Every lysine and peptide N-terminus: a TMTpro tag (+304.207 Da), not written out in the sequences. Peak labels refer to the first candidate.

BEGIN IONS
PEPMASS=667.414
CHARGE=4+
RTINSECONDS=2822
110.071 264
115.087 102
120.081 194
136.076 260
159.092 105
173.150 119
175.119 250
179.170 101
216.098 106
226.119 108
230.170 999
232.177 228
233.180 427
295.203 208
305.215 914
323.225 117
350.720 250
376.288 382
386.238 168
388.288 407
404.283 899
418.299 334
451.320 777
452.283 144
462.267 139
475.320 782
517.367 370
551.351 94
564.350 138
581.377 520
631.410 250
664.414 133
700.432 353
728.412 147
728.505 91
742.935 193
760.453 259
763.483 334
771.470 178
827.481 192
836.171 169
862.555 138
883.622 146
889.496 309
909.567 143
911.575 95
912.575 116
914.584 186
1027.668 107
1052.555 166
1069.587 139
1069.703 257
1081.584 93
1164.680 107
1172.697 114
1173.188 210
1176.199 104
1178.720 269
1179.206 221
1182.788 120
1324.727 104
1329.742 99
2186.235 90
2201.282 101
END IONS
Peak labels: intact tag (305.22), b1 (404.28), y1 (451.32), a1 (376.29), b2 (517.37), b5 (889.50), Imm-Y (136.08), b4 (760.45), y3 (1069.70), b3 (631.41), b7++ (742.94), b6 (1052.56), y2 (883.62), y4 (1182.79), Imm-W (159.09)
Proposed peptide: VINEEYKIWKK 99%
Molecular formula: C101[13C]28H208N20[15N]8O30
Calculated monoisotopic mass: 2665.6313 Da
Explained intensity: 35%
Backbone bonds with an ion: 10 of 10
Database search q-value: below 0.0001
Neutral mass: 2665.627 Da

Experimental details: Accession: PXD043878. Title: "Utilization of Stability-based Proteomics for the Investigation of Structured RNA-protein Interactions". Source organism: Homo sapiens. Sample conditions: strain: LNCaP; material: nuclear lysate. Cleavage enzyme: trypsin. Peptides were fragmented with HCD and the spectra were recorded on Orbitrap Exploris 480.